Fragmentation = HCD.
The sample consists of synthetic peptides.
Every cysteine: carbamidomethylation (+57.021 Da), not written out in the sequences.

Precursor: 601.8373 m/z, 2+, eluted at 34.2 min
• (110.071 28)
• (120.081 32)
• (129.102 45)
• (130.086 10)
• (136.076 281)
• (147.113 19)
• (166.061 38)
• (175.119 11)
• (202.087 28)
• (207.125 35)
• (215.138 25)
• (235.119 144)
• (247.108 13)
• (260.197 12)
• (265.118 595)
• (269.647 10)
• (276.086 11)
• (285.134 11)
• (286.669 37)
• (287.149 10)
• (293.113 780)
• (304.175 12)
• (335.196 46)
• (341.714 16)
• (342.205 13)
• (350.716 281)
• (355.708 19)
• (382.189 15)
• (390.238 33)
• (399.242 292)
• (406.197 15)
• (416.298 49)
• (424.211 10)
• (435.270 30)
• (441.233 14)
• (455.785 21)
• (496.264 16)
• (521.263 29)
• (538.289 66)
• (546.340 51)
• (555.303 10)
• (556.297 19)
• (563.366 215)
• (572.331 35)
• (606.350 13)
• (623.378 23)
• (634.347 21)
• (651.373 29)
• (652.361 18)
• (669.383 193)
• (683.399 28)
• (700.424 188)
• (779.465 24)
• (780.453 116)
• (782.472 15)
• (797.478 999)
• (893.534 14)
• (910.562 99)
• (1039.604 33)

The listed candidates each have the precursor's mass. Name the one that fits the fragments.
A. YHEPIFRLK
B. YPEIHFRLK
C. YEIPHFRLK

Candidate C, YEIPHFRLK.

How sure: 99%
Ion assignments: 147.113 y1, 260.197 y2, 416.298 y3, 563.366 y4, 700.424 y5, 350.716 y5^2, 797.478 y6, 399.242 y6^2, 910.562 y7, 455.785 y7^2, 1039.604 y8, 293.113 b2, 406.197 b3, 129.102 y1-18, 130.086 y1-17, 546.340 y4-17, 683.399 y5-17, 342.205 y5-17^2, 780.453 y6-17, 893.534 y7-17, 265.118 a2, 207.125 int PH-28, 235.119 int PH, 285.134 int HF, 304.175 int FR, 382.189 int PHF, 441.233 int HFR, 538.289 int PHFR, 651.373 int PHFRL, 110.071 H immonium, 120.081 F immonium, 136.076 Y immonium